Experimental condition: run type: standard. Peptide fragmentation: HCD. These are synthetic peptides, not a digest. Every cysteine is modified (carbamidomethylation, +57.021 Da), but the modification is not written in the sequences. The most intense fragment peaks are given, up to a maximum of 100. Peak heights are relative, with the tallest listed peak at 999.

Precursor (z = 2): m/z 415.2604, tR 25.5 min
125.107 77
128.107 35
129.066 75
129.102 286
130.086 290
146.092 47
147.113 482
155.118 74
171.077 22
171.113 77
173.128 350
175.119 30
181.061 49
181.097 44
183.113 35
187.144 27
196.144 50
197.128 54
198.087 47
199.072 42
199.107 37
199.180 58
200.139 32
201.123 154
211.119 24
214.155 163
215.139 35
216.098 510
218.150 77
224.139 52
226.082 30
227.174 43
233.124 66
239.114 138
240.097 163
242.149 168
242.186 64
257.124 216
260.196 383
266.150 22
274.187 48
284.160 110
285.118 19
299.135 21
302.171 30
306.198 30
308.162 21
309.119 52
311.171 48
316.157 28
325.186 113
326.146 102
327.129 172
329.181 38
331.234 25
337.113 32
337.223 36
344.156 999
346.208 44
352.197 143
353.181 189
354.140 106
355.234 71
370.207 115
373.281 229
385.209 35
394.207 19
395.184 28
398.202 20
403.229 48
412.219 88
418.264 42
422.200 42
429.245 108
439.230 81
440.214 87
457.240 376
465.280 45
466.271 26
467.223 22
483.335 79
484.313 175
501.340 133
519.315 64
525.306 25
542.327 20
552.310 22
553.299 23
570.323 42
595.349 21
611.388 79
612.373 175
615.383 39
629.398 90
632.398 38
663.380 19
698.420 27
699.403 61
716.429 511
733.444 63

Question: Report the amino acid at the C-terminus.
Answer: Lysine, i.e. K.

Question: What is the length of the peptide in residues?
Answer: It has 7 residues.

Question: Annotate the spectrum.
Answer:
- 147.113: y1 +K
- 260.196: y2 +L
- 373.281: y3 +I
- 501.340: y4 +Q
- 629.398: y5 +Q
- 716.429: y6 +S
- 201.123: b2 +LS
- 329.181: b3 +Q
- 457.240: b4 +Q
- 570.323: b5 +I
- 129.102: y1-H2O
- 130.086: y1-NH3
- 242.186: y2-H2O
- 484.313: y4-NH3
- 612.373: y5-NH3
- 698.420: y6-H2O
- 699.403: y6-NH3
- 183.113: b2-H2O
- 311.171: b3-H2O
- 439.230: b4-H2O
- 440.214: b4-NH3
- 552.310: b5-H2O
- 553.299: b5-NH3
- 173.128: a2
- 429.245: a4
- 542.327: a5
- 326.146: int SQQ-H2O
- 344.156: int SQQ
- 355.234: int QIL
- 370.207: int QQI

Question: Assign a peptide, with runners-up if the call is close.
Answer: LSQQILK
ID confidence: 99%